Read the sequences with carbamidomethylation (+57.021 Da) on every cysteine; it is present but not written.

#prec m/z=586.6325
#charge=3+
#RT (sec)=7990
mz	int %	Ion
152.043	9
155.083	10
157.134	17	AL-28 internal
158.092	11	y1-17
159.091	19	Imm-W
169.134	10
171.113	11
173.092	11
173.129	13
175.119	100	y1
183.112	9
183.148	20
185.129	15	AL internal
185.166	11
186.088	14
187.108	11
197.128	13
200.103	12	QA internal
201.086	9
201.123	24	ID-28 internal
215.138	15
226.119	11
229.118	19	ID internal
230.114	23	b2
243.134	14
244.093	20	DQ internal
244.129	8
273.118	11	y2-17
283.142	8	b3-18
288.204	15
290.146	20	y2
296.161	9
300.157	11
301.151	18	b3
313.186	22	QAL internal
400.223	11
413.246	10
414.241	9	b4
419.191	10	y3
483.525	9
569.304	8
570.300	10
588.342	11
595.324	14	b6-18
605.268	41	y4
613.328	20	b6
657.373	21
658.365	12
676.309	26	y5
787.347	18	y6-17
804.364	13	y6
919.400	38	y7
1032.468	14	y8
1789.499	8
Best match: TQALQALIDQAWEDR
Confidence in the match: almost certain, 99%
Matched intensity: 62%; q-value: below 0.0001; From protein: 2,3,4,5-tetrahydropyridine-2,6-dicarboxylate N-succinyltransferase (dapD, Q1LNH0)

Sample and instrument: Material from Cupriavidus metallidurans CH34 was analysed. enzyme=trypsin. Instrument: Orbitrap Exploris 480; fragmentation: HCD.